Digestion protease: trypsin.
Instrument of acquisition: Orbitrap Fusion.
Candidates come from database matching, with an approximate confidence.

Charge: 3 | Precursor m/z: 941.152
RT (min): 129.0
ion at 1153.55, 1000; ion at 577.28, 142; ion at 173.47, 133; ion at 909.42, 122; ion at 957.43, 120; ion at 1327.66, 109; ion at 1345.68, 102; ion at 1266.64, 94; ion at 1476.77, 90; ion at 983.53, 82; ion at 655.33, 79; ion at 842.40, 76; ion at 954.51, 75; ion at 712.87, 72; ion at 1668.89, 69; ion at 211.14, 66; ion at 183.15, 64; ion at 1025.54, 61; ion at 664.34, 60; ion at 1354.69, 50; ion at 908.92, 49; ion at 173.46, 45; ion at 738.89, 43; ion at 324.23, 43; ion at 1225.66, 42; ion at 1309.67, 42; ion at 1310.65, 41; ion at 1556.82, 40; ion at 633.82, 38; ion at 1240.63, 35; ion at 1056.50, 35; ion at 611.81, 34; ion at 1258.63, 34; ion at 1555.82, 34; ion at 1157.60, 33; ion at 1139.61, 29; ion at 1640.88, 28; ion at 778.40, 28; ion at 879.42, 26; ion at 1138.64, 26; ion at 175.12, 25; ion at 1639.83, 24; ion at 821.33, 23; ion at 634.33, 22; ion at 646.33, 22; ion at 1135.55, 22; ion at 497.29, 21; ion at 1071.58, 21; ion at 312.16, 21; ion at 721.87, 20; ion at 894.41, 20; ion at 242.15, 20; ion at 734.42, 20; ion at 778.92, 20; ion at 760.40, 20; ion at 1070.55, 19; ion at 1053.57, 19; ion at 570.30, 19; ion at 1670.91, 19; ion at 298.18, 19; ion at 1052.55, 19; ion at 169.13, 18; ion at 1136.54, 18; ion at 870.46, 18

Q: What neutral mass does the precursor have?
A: Taking the proton mass 1.00728 off the m/z and then multiplying by 3 gives 2820.434 Da.

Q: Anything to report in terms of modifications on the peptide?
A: No, there is none to report.

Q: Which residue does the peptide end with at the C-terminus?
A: Arginine (R).

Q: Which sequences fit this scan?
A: {"VIFHPEFLSSTSPLLPVDYEEFVR": 0.99}

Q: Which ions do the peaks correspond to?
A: {"y1 +R": 175.12, "y6": 842.40, "y7 +D": 957.43, "y8 +V": 1056.50, "y9 +P": 1153.55, "y9^2+": 577.28, "y10 +L": 1266.64, "y10^2+": 633.82, "y12 +PL": 1476.77, "y12^2+": 738.89, "b4": 497.29, "b7 +PEF": 870.46, "b8 +L": 983.53, "b9 +S": 1070.55, "b10 +S": 1157.60, "b11 +T": 1258.63, "b12 +S": 1345.68, "b13^2+ +P": 721.87, "b14 +L": 1555.82, "b14^2+": 778.40, "b15 +L": 1668.89, "y9-18": 1135.55, "y9-17": 1136.54, "b9-18": 1052.55, "b10-18^2+": 570.30, "b11-18": 1240.63, "b12-18": 1327.66, "b12-18^2+": 664.34, "b13-18^2+": 712.87, "int PL-28": 183.15, "int PL": 211.14, "int SPL": 298.18, "int PVD": 312.16, "int PLL": 324.23, "b14 isotope": 1556.82}
Apparently also in the isolation window: IQEGVESLAGYADIFLR, 2+, precursor 940.99. Ions: b2 242.15, y6 734.42, y8 954.51, y9 1025.54, y11 1225.66, y12 1354.69, y15 1639.83